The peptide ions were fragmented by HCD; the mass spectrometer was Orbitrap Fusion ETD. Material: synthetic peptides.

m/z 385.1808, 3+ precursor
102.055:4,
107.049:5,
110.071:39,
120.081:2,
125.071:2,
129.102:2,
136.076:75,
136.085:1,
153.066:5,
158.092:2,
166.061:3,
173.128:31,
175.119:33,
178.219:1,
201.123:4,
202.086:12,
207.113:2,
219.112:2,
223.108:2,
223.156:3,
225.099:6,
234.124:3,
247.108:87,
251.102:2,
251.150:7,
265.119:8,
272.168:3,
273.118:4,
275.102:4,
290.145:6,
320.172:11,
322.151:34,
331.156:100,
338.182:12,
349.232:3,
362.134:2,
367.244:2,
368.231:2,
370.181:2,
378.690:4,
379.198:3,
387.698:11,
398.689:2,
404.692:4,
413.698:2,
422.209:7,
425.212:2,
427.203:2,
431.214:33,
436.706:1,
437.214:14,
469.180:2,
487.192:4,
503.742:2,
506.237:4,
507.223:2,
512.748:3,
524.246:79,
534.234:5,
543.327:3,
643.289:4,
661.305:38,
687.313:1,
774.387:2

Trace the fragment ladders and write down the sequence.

In neutral form, the 3+ precursor at m/z 385.1808 has a mass of 1152.521 Da.

For the y series, read from the C-terminus and start from water plus a proton (19.018):
y1 175.119: +156.101 = R
y2 290.145: +115.026 = D
y3 437.214: +147.069 = F
y4 524.246: +87.032 = S
y5 661.305: +137.059 = H
y6 774.387: +113.082 = L/I
From the final y ion to the full peptide (MH+): 379.14 = unidentified residues

Partial sequence: [379.14 Da]LHSFDR. Any L could be I.

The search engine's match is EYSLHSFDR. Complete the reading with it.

EYS weighs 379.138, for the gap of 379.14.
The peptide's calculated mass is 1152.520 Da.

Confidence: confident, 99%
Fragment annotation: 102.055 = a1 | 110.071 = H immonium | 120.081 = F immonium | 136.076 = Y immonium | 158.092 = y1-NH3 | 173.128 = internal SL-CO | 175.119 = y1 | 201.123 = internal SL | 219.112 = y3²⁺ | 223.108 = internal YS-CO | 223.156 = internal LH-CO | 225.099 = internal HS | 251.102 = internal YS | 251.150 = internal LH | 265.119 = a2 | 273.118 = y2-NH3 | 275.102 = b2-H2O | 290.145 = y2 | 320.172 = internal SLH-H2O | 322.151 = y5-H2O²⁺ | 331.156 = y5²⁺ | 338.182 = internal SLH | 362.134 = b3-H2O | 378.690 = y6-H2O²⁺ | 379.198 = y6-H2O²⁺+i | 387.698 = y6²⁺ | 422.209 = y7-H2O²⁺ | 425.212 = internal SLHS | 431.214 = y7²⁺ | 437.214 = y3 | 487.192 = internal HSFD | 503.742 = y8-H2O²⁺ | 506.237 = y4-H2O | 507.223 = y4-NH3 | 512.748 = y8²⁺ | 524.246 = y4 | 643.289 = y5-H2O | 661.305 = y5 | 774.387 = y6